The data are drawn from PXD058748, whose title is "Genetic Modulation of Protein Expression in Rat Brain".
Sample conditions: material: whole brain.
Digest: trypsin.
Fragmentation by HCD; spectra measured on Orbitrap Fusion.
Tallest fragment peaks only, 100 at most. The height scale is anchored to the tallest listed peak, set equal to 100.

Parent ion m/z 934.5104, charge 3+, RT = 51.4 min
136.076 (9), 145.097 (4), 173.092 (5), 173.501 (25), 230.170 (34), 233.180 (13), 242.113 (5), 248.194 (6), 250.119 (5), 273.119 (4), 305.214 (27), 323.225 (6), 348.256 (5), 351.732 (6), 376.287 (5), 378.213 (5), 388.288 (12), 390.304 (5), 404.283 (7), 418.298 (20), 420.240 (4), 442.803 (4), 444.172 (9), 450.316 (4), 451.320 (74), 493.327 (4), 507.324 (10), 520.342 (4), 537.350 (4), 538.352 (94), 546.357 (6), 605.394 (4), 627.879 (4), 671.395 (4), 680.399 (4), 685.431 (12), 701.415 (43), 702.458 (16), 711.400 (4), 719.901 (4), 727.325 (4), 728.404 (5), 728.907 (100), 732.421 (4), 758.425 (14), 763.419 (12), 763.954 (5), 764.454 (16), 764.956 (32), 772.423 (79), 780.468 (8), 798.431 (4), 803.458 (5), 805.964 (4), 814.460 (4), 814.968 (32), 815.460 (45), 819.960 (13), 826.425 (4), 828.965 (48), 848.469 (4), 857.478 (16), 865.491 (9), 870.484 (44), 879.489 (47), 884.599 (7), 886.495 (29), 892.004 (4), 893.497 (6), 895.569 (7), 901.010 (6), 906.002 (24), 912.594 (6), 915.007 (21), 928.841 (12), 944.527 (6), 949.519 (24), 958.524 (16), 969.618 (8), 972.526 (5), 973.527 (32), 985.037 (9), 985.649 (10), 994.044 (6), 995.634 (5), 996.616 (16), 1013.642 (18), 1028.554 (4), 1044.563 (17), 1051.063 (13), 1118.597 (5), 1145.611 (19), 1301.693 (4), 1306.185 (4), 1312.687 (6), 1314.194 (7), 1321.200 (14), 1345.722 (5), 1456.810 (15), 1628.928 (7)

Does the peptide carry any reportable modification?
Yes. Mods: a TMTpro tag on the N-terminus and a TMTpro tag on K21.

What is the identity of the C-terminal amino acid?
Residue: lysine (K).

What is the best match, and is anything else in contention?
(tmtpro)-LQRPLTPGSSDSLTASANYSK(tmtpro) (99%)

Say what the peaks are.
[(451.320, "y1"), (538.352, "y2"), (701.415, "y3"), (815.460, "y4"), (886.495, "y5"), (973.527, "y6"), (1044.563, "y7"), (1145.611, "y8"), (1345.722, "y10"), (418.298, "b1"), (546.357, "b2"), (702.458, "b3"), (351.732, "b3^2"), (912.594, "b5"), (1013.642, "b6"), (507.324, "b6^2"), (627.879, "b9^2"), (671.395, "b10^2"), (1456.810, "b11"), (728.907, "b11^2"), (772.423, "b12^2"), (828.965, "b13^2"), (879.489, "b14^2"), (915.007, "b15^2"), (958.524, "b16^2"), (994.044, "b17^2"), (1051.063, "b18^2"), (520.342, "y2-18"), (798.431, "y4-17"), (685.431, "b3-17"), (895.569, "b5-17"), (995.634, "b6-18"), (996.616, "b6-17"), (719.901, "b11-18^2"), (763.419, "b12-18^2"), (819.960, "b13-18^2"), (870.484, "b14-18^2"), (906.002, "b15-18^2"), (949.519, "b16-18^2"), (985.037, "b17-18^2"), (390.304, "a1"), (884.599, "a5"), (985.649, "a6"), (928.841, "p-17^3"), (145.097, "int. TA-28"), (173.092, "int. TA"), (242.113, "int. PGS"), (273.119, "int. SAN"), (444.172, "int. PGSSD"), (136.076, "Y immonium"), (305.214, "tag ion")]

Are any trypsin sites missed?
The peptide contains none.

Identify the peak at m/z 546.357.
What appears at m/z 546.357 is b2, namely the first 2 residues (LQ), charge 1+.

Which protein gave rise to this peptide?
Triple functional domain protein (Trio, F1M0Z1), residues 512 to 532.